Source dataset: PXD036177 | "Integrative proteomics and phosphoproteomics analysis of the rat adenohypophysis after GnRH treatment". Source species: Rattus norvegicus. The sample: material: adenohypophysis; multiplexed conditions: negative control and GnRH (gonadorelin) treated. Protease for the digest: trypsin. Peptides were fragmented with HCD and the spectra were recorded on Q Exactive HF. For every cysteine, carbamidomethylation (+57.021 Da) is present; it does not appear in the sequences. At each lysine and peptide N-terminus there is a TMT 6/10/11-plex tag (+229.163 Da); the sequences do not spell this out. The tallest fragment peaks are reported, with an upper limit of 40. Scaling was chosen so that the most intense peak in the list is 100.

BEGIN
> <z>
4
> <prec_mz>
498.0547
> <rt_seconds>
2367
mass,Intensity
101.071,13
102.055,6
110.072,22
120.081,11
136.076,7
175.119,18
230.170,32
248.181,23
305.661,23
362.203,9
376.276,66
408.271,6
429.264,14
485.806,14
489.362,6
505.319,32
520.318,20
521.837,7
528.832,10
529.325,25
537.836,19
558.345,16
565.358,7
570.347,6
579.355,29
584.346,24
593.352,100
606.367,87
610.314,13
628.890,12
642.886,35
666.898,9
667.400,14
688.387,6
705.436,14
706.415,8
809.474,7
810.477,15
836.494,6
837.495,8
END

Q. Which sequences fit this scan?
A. RQPVFISQVVTEK, probability 99%

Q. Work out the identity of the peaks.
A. 376.276 is y1 | 505.319 is y2 | 606.367 is y3 | 705.436 is y4 | 429.264 is b5²⁺ | 485.806 is b6²⁺ | 529.325 is b7²⁺ | 593.352 is b8²⁺ | 642.886 is b9²⁺ | 520.318 is b7-H2O²⁺ | 584.346 is b8-H2O²⁺ | 101.071 is Imm-Q | 102.055 is Imm-E | 120.081 is Imm-F | 230.170 is tag ion

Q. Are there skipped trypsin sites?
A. Count: 1. Location: after R1.